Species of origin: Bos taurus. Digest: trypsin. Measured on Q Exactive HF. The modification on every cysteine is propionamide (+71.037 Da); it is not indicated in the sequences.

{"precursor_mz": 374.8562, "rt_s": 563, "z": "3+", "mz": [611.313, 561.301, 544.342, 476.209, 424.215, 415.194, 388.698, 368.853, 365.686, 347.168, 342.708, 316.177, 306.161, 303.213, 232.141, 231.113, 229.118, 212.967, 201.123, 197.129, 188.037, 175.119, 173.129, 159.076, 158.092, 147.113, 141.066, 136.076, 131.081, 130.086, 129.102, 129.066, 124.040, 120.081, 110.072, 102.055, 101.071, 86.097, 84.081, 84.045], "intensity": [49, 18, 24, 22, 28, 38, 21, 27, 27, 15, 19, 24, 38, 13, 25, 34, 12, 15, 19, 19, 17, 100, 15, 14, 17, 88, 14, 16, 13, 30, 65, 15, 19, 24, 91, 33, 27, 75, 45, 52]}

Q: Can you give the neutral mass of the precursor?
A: 1121.547 Da, where the mass equals 3 times (m/z − 1.00728).

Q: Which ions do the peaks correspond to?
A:
175.119 → y1 +R
303.213 → y2 +K
561.301 → y4 +EE
388.698 → y6++ +SQ
424.215 → y7++ +A
347.168 → b3 +QFA
158.092 → y1-NH3
101.071 → a1
368.853 → parent-H2O+++
84.045 → Imm-E-H2O
84.081 → Imm-K-NH3
102.055 → Imm-E
120.081 → Imm-F

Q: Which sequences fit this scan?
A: QFASQEEKR
Reliability: 0.99

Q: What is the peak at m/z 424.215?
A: m/z 424.215 is assigned as y7++, that is, the last 7 residues (ASQEEKR), charge 2+.

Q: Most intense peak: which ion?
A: m/z: 175.119 | Ion: y1 | Description: the last residue (R), charge 1+

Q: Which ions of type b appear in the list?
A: b3.